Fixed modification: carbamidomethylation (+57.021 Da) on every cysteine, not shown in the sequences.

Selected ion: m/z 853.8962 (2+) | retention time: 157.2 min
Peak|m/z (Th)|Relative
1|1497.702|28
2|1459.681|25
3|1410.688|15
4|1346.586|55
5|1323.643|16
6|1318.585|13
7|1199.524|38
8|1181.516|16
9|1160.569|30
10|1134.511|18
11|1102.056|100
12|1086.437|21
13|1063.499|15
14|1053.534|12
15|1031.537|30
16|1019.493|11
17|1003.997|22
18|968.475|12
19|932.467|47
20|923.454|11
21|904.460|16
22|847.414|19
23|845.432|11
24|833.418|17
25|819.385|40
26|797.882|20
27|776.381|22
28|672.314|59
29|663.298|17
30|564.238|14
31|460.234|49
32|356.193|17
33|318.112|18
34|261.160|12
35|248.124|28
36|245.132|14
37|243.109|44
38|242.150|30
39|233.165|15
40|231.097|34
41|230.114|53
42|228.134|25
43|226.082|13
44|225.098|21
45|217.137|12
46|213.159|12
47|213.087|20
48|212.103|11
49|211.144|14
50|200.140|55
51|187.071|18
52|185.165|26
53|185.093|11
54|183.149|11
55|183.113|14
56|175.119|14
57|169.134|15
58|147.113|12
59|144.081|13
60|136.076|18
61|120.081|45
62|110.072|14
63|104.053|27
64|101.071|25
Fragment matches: 248.124 y2, 187.071 b2, 318.112 b3, 1086.437 b10, 1199.524 b11, 1346.586 b12, 1459.681 b13, 230.114 y2-H2O, 231.097 y2-NH3, 1181.516 b11-H2O, 1318.585 a12, 101.071 Q immonium, 104.053 M immonium, 110.072 H immonium, 120.081 F immonium
Proposed sequence: GEMMDLQHGSLFLQT
Assignment confidence: leaning
Neutral mass: 1705.778 Da

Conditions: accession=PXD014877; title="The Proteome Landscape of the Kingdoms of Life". Digestion: trypsin. Measured on Q Exactive (HCD).